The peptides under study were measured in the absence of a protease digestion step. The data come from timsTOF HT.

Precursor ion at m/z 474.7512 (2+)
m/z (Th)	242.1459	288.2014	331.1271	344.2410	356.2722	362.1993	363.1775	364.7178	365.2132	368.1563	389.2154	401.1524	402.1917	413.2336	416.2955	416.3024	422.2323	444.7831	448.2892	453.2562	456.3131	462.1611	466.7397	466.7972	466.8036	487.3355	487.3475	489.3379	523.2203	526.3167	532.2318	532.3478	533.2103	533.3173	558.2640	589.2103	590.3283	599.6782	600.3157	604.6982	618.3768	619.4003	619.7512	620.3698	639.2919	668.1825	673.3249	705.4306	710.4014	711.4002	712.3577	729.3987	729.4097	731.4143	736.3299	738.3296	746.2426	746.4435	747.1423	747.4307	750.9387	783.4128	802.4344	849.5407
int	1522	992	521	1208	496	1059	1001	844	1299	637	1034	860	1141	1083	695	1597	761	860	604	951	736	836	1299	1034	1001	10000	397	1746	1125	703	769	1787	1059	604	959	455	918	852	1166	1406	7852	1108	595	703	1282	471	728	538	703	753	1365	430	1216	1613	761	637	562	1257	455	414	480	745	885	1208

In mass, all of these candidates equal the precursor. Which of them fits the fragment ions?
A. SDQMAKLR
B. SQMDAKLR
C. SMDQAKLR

Answer: A

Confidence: 0.99
Fragment ions:
| m/z | ion |
|---|---|
| 288.2014 | y2 |
| 331.1271 | b3 |
| 365.2132 | y6-NH3^2 |
| 416.2955 | y3 |
| 422.2323 | y7-H2O^2 |
| 462.1611 | b4 |
| 487.3355 | y4 |
| 533.2103 | b5 |
| 618.3768 | y5 |
| 729.4097 | y6-NH3 |
| 746.4435 | y6 |